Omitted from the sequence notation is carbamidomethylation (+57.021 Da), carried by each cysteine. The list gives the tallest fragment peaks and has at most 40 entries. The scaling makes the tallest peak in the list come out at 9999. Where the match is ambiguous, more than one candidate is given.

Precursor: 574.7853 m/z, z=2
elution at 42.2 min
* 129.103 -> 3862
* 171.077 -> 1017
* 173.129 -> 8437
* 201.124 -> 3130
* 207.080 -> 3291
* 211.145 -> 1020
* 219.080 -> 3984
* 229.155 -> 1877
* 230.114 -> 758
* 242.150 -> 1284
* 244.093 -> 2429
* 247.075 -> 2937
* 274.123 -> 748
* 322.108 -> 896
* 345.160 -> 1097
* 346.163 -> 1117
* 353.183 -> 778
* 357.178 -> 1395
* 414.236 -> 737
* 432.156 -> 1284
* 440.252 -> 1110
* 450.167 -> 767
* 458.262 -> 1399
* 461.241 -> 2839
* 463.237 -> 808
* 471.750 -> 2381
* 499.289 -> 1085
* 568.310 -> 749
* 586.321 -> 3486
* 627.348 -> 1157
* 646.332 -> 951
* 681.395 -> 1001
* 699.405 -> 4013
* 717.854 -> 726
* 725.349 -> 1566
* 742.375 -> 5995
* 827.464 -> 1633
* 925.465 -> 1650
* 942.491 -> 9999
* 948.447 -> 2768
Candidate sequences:
1. SLKEQLQDMG	99%
Theoretical neutral mass: 1147.5543 Da
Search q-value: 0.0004
Source protein: Antithrombin-III (SERPINC1, P01008)
Residues whose order the peaks leave open: S1-L2, K3-E4, M9-G10
Annotation: 173.129 a2, 201.124 b2, 207.080 y2, 219.080 internal DM-CO, 242.150 internal QL, 244.093 internal QD, 247.075 internal DM, 322.108 y3, 357.178 internal LQD, 414.236 b7²⁺, 432.156 y4-H2O, 440.252 b4-H2O, 450.167 y4, 458.262 b4, 463.237 b8-NH3²⁺, 471.750 b8²⁺, 499.289 internal LKEQ, 568.310 b5-H2O, 586.321 b5, 681.395 b6-H2O, 699.405 b6, 827.464 b7, 925.465 b8-NH3, 942.491 b8, 948.447 y8

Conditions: Sample from Homo sapiens. Sample details: method: Orbitrap Fusion Lumos, chymotrypsin digest, EThcD. The digesting enzyme was chymotrypsin. Fragmentation by HCD.